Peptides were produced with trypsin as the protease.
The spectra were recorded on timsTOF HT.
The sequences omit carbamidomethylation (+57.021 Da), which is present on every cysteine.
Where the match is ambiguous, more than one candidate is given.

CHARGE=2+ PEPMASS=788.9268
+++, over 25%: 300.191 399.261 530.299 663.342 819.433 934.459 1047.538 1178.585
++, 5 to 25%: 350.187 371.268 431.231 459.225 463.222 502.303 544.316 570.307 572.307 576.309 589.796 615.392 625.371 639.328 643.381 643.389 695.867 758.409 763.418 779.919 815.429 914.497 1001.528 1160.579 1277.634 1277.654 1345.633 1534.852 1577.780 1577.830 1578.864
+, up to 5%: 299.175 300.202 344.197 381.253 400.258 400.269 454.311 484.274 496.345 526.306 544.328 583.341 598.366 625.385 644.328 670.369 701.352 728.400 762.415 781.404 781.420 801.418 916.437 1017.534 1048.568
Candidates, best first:
1) SVLVMIDGVSLNSSR (99%)
Monoisotopic mass: 1575.8290 Da
Mass error: +6.3 ppm
Intensity explained: 78%
Measured neutral mass: 1575.839 Da
Labelled peaks:
934.459: y9
663.342: y6
1047.538: y10
819.433: y8
399.261: b4
300.191: b3
1178.585: y11
530.299: b5
463.222: y4
815.429: b8
643.381: b6
1277.654: y12
502.303: a5
695.867: y13²⁺
576.309: y5
639.328: y12²⁺
371.268: a4
589.796: y11²⁺
758.409: b7
914.497: b9
779.919: precursor-H2O²⁺
1001.528: b10
625.371: b6-H2O
1160.579: y11-H2O
615.392: a6
459.225: y9-NH3²⁺
801.418: y8-H2O
762.415: y7
381.253: b4-H2O
344.197: int(LVM)
916.437: y9-H2O